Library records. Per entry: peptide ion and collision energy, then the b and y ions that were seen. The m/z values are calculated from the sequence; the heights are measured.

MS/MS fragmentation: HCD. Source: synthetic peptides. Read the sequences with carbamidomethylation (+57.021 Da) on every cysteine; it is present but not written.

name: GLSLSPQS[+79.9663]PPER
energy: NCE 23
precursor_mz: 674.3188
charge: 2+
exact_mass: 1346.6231
mz: [1177.525, 1090.493, 977.409, 890.377, 645.808, 589.266, 498.267, 489.208, 458.261, 445.692, 371.229, 258.145, 175.119, 171.113]
rel_int: [5, 7, 46, 100, 42, 17, 22, 21, 31, 24, 7, 15, 8, 5]
assignment: ["y10", "y9", "y8", "y7", "y11^2", "y10^2", "y4", "y8^2", "b5", "y7^2", "b4", "b3", "y1", "b2"]

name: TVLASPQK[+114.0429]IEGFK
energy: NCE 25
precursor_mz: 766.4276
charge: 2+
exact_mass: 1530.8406
mz: [1385.742, 1331.732, 1218.648, 1181.652, 1147.611, 1060.579, 1052.610, 963.526, 939.526, 835.467, 715.904, 666.370, 609.828, 593.329, 574.309, 530.793, 480.245, 472.277, 385.245, 351.203, 314.207, 294.181, 201.123, 147.113]
rel_int: [2, 26, 44, 4, 77, 100, 4, 4, 2, 6, 6, 89, 24, 5, 33, 33, 10, 14, 23, 8, 41, 3, 44, 6]
assignment: ["b12", "y11", "y10", "b10", "y9", "y8", "b9", "y7", "b8", "y6", "y12^2", "y11^2", "y10^2", "y5", "y9^2", "y8^2", "y4", "b5", "b4", "y3", "b3", "y2", "b2", "y1"]

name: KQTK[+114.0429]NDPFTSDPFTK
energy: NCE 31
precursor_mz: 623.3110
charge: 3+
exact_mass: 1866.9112
mz: [1268.579, 1073.537, 1039.510, 942.457, 926.469, 861.410, 829.416, 795.388, 714.389, 694.341, 688.826, 631.312, 607.309, 600.346, 587.796, 577.772, 537.272, 520.258, 492.282, 463.738, 415.212, 395.229, 257.161, 248.160, 147.113]
rel_int: [2, 4, 34, 34, 2, 2, 61, 97, 7, 34, 4, 12, 9, 7, 6, 2, 9, 37, 100, 8, 15, 3, 5, 15, 8]
assignment: ["y11", "b8", "y9", "y8", "b7", "b14^2", "b6", "y7", "b5", "y6", "b11^2", "b10^2", "y5", "b4", "b9^2", "y10^2", "b8^2", "y9^2", "y4", "b7^2", "b6^2", "y3", "b2", "y2", "y1"]

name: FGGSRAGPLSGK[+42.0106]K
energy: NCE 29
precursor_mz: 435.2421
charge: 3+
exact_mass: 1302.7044
mz: [799.467, 728.430, 671.409, 633.310, 578.825, 574.356, 550.315, 521.804, 461.272, 374.240, 336.208, 317.218, 205.097, 147.113]
rel_int: [1, 1, 1, 6, 100, 2, 27, 2, 10, 4, 1, 3, 4, 6]
assignment: ["y8", "y7", "y6", "b7", "y12^2", "y5", "y11^2", "y10^2", "y4", "y3", "y6^2", "y2", "b2", "y1"]

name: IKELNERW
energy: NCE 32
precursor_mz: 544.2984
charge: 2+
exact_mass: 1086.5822
mz: [974.505, 846.410, 717.368, 604.284, 490.241, 487.756, 442.253, 371.229, 361.198, 242.186, 205.097]
rel_int: [10, 100, 30, 11, 2, 47, 1, 7, 4, 9, 3]
assignment: ["y7", "y6", "y5", "y4", "y3", "y7^2", "b7^2", "b3", "y2", "b2", "y1"]

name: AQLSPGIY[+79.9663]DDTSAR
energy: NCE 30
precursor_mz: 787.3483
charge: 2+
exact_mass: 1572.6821
mz: [1374.594, 1261.510, 1174.478, 1077.425, 1020.403, 907.319, 664.290, 631.258, 587.742, 549.263, 539.216, 434.236, 400.219, 313.187, 200.103, 175.119]
rel_int: [7, 9, 60, 21, 4, 13, 3, 12, 100, 6, 2, 8, 5, 11, 34, 3]
assignment: ["y12", "y11", "y10", "y9", "y8", "y7", "y6", "y11^2", "y10^2", "y5", "y9^2", "y4", "b4", "b3", "b2", "y1"]

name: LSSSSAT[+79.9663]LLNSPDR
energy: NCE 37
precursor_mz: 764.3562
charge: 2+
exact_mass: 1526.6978
mz: [814.442, 701.358, 588.274, 474.231, 387.199, 201.123, 175.119]
rel_int: [46, 100, 76, 50, 38, 29, 52]
assignment: ["y7", "y6", "y5", "y4", "y3", "b2", "y1"]

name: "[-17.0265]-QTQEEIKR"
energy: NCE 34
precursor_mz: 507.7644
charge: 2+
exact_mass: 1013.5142
mz: [802.442, 674.383, 599.231, 545.341, 470.188, 452.248, 416.298, 401.725, 341.146, 337.695, 303.214, 273.174, 213.087, 175.119]
rel_int: [12, 81, 8, 73, 27, 7, 71, 6, 30, 5, 54, 3, 26, 100]
assignment: ["y6", "y5", "b5", "y4", "b4", "y7^2", "y3", "y6^2", "b3", "y5^2", "y2", "y4^2", "b2", "y1"]

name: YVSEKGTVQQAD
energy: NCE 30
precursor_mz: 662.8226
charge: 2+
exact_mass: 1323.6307
mz: [1161.575, 1120.563, 1062.506, 992.505, 975.474, 864.446, 846.432, 765.378, 664.330, 607.309, 596.304, 560.785, 496.756, 479.214, 461.199, 350.171, 333.140, 263.139, 205.082, 134.045]
rel_int: [6, 14, 90, 50, 18, 36, 28, 13, 5, 6, 11, 21, 21, 5, 16, 12, 26, 100, 41, 29]
assignment: ["y11", "b10", "y10", "b9", "y9", "b8", "y8", "b7", "b6", "b5", "b11^2", "b10^2", "b9^2", "b4", "y4", "b3", "y3", "b2", "y2", "y1"]

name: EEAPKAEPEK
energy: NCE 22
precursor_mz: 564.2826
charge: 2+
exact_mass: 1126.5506
mz: [981.452, 869.473, 798.436, 755.357, 555.277, 499.761, 435.240, 399.721, 373.208, 330.130, 259.092, 147.113]
rel_int: [4, 3, 9, 5, 100, 5, 12, 1, 6, 3, 3, 1]
assignment: ["b9", "y8", "y7", "b7", "b5", "y9^2", "y8^2", "y7^2", "y3", "b3", "b2", "y1"]

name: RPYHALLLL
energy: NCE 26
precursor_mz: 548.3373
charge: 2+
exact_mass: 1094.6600
mz: [964.573, 851.489, 738.405, 625.320, 554.283, 482.790, 426.248, 369.706, 358.270, 313.164, 277.645, 254.161, 245.186, 132.102]
rel_int: [4, 30, 18, 6, 3, 32, 100, 46, 2, 10, 1, 1, 14, 2]
assignment: ["b8", "b7", "b6", "b5", "b4", "b8^2", "b7^2", "b6^2", "y3", "b5^2", "b4^2", "b2", "y2", "y1"]

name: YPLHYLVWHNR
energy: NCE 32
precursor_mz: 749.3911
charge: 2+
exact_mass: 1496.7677
mz: [1237.659, 1124.575, 987.516, 886.482, 824.453, 787.414, 711.369, 674.330, 667.859, 619.333, 612.300, 562.791, 511.266, 426.221, 374.207, 289.162, 261.123, 175.119]
rel_int: [24, 46, 100, 5, 65, 6, 35, 13, 45, 10, 38, 59, 30, 14, 4, 12, 20, 12]
assignment: ["y9", "y8", "y7", "b7", "y6", "b6", "y5", "b5", "y10^2", "y9^2", "y4", "y8^2", "b4", "y3", "b3", "y2", "b2", "y1"]